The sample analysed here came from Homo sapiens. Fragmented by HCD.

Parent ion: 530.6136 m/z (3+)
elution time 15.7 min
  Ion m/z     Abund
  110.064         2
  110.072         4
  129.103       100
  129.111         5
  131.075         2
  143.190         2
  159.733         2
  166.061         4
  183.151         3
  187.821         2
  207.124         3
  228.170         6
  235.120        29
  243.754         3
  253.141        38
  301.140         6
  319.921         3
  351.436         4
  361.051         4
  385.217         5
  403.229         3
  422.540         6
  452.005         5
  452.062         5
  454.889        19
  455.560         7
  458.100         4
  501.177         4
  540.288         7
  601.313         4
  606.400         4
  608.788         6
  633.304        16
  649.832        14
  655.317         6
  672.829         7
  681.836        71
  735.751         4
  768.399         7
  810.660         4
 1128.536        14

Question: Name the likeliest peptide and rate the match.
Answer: VKPHNVM(+15.99)IDHQQK
Confidence in the match: very strong

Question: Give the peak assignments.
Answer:
- y3, 403.229
- y4, 540.288
- y5, 655.317
- y6, 768.399
- y9, 1128.536
- y10++, 633.304
- y10+++, 422.540
- y11++, 681.836
- y11+++, 454.889
- b2, 228.170
- y1-H2O, 129.103
- y3-H2O, 385.217
- y11-CH4SO++, 649.832
- y11-H2O++, 672.829
- imm. H, 110.072